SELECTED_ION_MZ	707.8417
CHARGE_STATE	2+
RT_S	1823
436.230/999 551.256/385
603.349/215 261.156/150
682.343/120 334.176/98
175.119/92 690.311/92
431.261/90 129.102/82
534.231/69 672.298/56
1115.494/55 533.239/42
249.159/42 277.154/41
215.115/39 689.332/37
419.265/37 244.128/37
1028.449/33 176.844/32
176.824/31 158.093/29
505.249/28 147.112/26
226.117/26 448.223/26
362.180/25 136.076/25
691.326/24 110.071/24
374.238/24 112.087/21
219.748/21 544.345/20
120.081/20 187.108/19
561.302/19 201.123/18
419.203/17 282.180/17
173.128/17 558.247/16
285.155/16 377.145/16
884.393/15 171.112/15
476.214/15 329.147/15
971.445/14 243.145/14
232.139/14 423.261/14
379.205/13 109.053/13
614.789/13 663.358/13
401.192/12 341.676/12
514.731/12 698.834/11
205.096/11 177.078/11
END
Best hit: VSLSGSSDPHLC(cam)R
Probability: 90%
PTMs: carbamidomethylation on C12
Chemical formula: C57H95N19O21S
Explained intensity: 14%
Backbone bonds with an ion: 7 of 12
Precursor neutral mass: 1413.669 Da
Peaks accounted for: 110.071: Imm-H | 112.087: Imm-R-17 | 158.093: y1-17 | 175.119: y1 | 187.108: b2 | 282.180: b3-18 | 514.731: y9^2 | 558.247: y10^2 | 614.789: y11^2 | 682.343: y5 | 698.834: parent-18^2 | 884.393: y7 | 971.445: y8 | 1028.449: y9 | 1115.494: y10

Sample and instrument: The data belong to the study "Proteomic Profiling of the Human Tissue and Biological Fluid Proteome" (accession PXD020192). The sample was prepared from Homo sapiens. The sample: material: medulla oblongata; clinical group: normal. The sample was digested using trypsin. Measured on Q Exactive HF (HCD).